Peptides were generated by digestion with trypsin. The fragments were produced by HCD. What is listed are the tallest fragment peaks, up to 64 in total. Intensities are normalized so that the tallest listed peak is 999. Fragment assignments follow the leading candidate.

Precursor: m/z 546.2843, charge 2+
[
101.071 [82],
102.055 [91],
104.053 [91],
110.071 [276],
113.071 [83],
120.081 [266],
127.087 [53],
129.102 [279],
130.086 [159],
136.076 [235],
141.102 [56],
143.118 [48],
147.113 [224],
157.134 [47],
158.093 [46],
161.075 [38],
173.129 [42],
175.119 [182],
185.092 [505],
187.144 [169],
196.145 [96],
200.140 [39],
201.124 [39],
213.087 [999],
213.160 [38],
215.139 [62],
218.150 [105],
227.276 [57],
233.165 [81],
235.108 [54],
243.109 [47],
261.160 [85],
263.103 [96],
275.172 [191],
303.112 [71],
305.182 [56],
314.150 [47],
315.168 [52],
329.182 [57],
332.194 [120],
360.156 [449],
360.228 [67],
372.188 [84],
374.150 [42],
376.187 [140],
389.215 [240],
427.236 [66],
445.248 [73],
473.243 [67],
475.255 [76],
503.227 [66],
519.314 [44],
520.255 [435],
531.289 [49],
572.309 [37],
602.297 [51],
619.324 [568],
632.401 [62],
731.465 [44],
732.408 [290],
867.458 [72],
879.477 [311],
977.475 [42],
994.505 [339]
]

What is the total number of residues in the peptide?
Residue count: 10.

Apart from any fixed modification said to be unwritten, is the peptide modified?
The answer is no.

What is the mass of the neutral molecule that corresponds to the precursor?
1090.554 Da, from (m/z − 1.00728) × 2.

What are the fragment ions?
147.113 = y1+, 218.150 = y2+, 275.172 = y3+, 389.215 = y4+, 520.255 = y5+, 619.324 = y6+, 732.408 = y7+, 879.477 = y8+, 994.505 = y9+, 213.087 = b2+, 360.156 = b3+, 473.243 = b4+, 572.309 = b5+, 129.102 = y1-H2O+, 130.086 = y1-NH3+, 200.140 = y2-H2O+, 201.124 = y2-NH3+, 372.188 = y4-NH3+, 503.227 = y5-NH3+, 602.297 = y6-NH3+, 977.475 = y9-NH3+, 185.092 = a2+, 445.248 = a4+, 213.160 = int(IV), 233.165 = int(FI-CO), 235.108 = int(DF-CO), 243.109 = int(NGA), 261.160 = int(FI), 263.103 = int(DF), 303.112 = int(MNG), 360.228 = int(FIV), 374.150 = int(MNGA), 376.187 = int(DFI), 475.255 = int(DFIV), 104.053 = Imm-M, 120.081 = Imm-F

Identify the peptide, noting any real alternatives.
1. PDFIVMNGAK: 0.99

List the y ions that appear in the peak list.
y1, y2, y3, y4, y5, y6, y7, y8 and y9.

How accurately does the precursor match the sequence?
From the calculated m/z, 546.2813, an error of +5.4 ppm follows.

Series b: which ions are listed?
b2, b3, b4 and b5.